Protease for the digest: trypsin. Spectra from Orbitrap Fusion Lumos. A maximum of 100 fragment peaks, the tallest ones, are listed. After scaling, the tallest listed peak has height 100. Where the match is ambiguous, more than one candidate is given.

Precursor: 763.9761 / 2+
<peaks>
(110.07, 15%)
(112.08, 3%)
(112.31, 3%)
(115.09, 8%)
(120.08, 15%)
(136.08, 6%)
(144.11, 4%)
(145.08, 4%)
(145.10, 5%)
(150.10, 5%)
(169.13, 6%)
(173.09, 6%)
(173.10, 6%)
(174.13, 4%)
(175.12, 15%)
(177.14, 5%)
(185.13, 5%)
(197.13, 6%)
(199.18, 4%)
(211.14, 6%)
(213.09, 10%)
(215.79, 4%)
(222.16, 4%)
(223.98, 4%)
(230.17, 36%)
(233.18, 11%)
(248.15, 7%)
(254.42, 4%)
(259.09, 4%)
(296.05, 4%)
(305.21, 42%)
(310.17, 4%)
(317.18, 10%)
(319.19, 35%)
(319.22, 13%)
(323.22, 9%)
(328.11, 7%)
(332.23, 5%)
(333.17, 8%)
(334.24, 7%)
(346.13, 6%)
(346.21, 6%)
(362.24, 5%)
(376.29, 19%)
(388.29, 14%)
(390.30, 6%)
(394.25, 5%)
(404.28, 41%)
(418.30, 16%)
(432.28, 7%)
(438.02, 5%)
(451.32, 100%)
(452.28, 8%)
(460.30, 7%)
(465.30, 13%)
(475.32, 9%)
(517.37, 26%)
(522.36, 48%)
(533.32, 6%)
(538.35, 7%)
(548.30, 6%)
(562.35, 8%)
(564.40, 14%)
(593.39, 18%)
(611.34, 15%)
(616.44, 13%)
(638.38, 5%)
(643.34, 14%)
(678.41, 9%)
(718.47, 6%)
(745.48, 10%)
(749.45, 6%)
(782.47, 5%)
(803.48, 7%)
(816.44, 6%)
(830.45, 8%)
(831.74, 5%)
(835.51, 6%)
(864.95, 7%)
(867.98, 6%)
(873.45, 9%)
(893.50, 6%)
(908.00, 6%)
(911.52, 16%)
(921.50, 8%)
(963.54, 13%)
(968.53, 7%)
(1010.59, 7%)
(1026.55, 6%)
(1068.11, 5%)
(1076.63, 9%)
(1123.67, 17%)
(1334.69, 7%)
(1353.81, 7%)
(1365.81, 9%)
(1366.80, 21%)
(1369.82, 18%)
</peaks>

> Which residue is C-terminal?
Lysine (K)

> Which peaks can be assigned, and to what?
451.32 (y1); 564.40 (y2); 782.47 (y3); 911.52 (y4); 1010.59 (y5); 1123.67 (y6); 404.28 (b1); 517.37 (b2); 616.44 (b3); 745.48 (b4); 963.54 (b5); 1076.63 (b6); 893.50 (y4-H2O); 376.29 (a1); 305.21 (intact tag)

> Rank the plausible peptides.
[TMTpro]-VLVEW[Dioxidation]LK[TMTpro]
Confidence: highly likely, 90%
Other candidates: n/a